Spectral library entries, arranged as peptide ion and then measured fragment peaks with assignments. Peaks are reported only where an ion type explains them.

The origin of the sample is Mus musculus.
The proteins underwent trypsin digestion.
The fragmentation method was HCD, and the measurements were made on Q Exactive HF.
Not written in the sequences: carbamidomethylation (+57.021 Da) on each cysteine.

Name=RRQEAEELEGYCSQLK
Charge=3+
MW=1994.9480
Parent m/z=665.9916
| m/e | int | Ion |
| --- | --- | --- |
| 101.071 | 0.207 | imm. Q |
| 102.055 | 0.133 | imm. E |
| 129.102 | 1.000 | y1-H2O+ |
| 130.086 | 0.351 | y1-NH3+ |
| 133.043 | 0.248 | imm. C(cam) |
| 136.076 | 0.447 | imm. Y |
| 147.113 | 0.713 | y1+ |
| 242.186 | 0.147 | y2-H2O+ |
| 260.196 | 0.388 | y2+ |
| 285.659 | 0.162 | b4++ |
| 385.699 | 0.156 | b6++ |
| 450.220 | 0.249 | b7++ |
| 571.282 | 0.321 | b9++ |
| 599.795 | 0.250 | b10++ |
| 660.318 | 0.253 | precursor-NH3+++ |
| 681.325 | 0.364 | b11++ |
| 761.343 | 0.273 | b12++ |
| 795.857 | 0.122 | b13-H2O++ |
| 804.862 | 0.184 | b13++ |
| 855.395 | 0.476 | y7+ |
| 868.885 | 0.667 | b14++ |
| 882.407 | 0.133 | b7-NH3+ |
| 925.428 | 0.234 | b15++ |
| 984.449 | 0.171 | y8+ |
ID confidence: 0.99

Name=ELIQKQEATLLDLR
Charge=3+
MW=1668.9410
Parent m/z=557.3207
| m/e | int | Ion |
| --- | --- | --- |
| 101.071 | 0.129 | imm. Q |
| 102.055 | 0.163 | a1+ |
| 175.119 | 0.253 | y1+ |
| 215.139 | 0.507 | a2+ |
| 225.123 | 0.097 | b2-H2O+ |
| 242.149 | 0.122 | int IQ |
| 243.134 | 0.167 | b2+ |
| 257.160 | 0.058 | int QK |
| 288.202 | 1.000 | y2+ |
| 315.202 | 0.076 | y5++ |
| 338.206 | 0.098 | b3-H2O+ |
| 386.201 | 0.055 | y3-NH3+ |
| 403.228 | 0.215 | y3+ |
| 516.313 | 0.412 | y4+ |
| 629.397 | 0.240 | y5+ |
| 722.424 | 0.058 | b6-H2O+ |
| 730.444 | 0.323 | y6+ |
| 801.482 | 0.110 | y7+ |
| 851.457 | 0.053 | b7-H2O+ |
| 930.521 | 0.068 | y8+ |
| 1058.574 | 0.074 | y9+ |
ID confidence: 0.99